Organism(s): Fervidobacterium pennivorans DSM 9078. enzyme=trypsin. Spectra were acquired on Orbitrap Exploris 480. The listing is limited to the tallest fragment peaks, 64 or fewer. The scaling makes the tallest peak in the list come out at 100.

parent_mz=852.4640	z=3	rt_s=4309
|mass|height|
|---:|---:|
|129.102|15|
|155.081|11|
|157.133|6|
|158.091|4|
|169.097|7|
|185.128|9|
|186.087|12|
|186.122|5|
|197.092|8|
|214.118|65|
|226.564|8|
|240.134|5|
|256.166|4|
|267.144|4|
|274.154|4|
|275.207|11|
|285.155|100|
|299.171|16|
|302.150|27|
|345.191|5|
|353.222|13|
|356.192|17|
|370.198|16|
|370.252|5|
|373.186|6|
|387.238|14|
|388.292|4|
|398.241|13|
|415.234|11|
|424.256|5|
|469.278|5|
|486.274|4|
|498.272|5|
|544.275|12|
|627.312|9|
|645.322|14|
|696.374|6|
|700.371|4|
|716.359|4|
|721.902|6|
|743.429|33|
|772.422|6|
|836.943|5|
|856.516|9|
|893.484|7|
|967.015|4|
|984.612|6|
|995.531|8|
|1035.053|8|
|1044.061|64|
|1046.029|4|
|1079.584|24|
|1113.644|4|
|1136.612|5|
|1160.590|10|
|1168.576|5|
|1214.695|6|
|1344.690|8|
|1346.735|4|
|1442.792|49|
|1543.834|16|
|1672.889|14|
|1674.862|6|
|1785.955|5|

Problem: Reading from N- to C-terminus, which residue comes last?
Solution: K = lysine.

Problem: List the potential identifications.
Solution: VNAIAPGFIETPMTEKLPEEIKK (confidence 0.99)

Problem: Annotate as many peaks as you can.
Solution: y2 at 275.21 | y3 at 388.29 | y6 at 743.43 | y7 at 856.52 | y8 at 984.61 | y9 at 1113.64 | y10 at 1214.70 | y12 at 1442.79 | y12 2+ at 721.90 | y13 at 1543.83 | y13 2+ at 772.42 | y14 at 1672.89 | y14 2+ at 836.94 | y15 at 1785.96 | y15 2+ at 893.48 | y16 2+ at 967.02 | y17 2+ at 995.53 | y18 2+ at 1044.06 | y19 2+ at 1079.58 | b2 at 214.12 | b3 at 285.16 | b4 at 398.24 | b5 at 469.28 | y1-H2O at 129.10 | y18-H2O 2+ at 1035.05 | b2-NH3 at 197.09 | b3-H2O at 267.14 | a2 at 186.12 | PG internal at 155.08 | AI-CO internal at 157.13 | NA-CO internal at 158.09 | AP internal at 169.10 | AI internal at 185.13 | NA internal at 186.09 | AIA internal at 256.17 | NAI internal at 299.17 | PGF internal at 302.15 | APGF internal at 373.19 | PGFI internal at 415.23 | PGFIE internal at 544.28 | PGFIET internal at 645.32 | PMTEKL internal at 700.37